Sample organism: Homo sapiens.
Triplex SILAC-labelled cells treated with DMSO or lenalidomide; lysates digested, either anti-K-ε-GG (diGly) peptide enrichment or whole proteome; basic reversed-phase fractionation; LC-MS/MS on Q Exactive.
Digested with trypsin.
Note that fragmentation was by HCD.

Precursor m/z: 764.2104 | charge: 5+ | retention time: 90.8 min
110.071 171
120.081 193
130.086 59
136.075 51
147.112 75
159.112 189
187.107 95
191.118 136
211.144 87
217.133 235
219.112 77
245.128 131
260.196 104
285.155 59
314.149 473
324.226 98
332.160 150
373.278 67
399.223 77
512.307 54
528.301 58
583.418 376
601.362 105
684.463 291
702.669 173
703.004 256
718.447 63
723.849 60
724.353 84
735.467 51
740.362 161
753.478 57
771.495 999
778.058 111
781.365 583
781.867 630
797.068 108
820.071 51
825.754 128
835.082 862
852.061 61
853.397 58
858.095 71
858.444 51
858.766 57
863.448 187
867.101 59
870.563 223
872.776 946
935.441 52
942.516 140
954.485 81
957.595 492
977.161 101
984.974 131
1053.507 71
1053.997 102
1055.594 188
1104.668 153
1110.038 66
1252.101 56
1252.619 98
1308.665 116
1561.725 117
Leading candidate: AFSESLKRPWEDDPPNVHIIGNLPFSVSTPLIIK [0.99]
Molecular formula: C177H274N44O50
Matched intensity: 85%
Bond coverage: 20 of 33
Species: Homo sapiens
Observed mass: 3816.016 Da
Peak annotations: 110.071 immonium H, 120.081 immonium F, 130.086 y1-NH3+, 147.112 y1+, 159.112 internal SV-CO, 187.107 internal SV, 191.118 a2+, 211.144 internal LP, 217.133 internal PF-CO, 219.112 b2+, 245.128 internal PF, 260.196 y2+, 285.155 internal IGN, 314.149 internal PFS-H2O, 324.226 internal PLI, 332.160 internal PFS, 373.278 y3+, 399.223 internal STPL, 583.418 y5+, 601.362 y11++, 684.463 y6+, 702.669 b18+++, 703.004 b18+++ iso1, 723.849 b12++, 724.353 b12++ iso1, 740.362 b19+++, 753.478 y7-H2O+, 771.495 y7+, 778.058 b20+++, 781.365 b13++, 781.867 b13++ iso1, 797.068 b21+++, 835.082 b22+++, 870.563 y8+, 872.776 b23+++, 935.441 b16++, 957.595 y9+, 984.974 b17++, 1053.507 b18++, 1104.668 y10+, 1110.038 b19++, 1308.665 b23++, 1561.725 b13+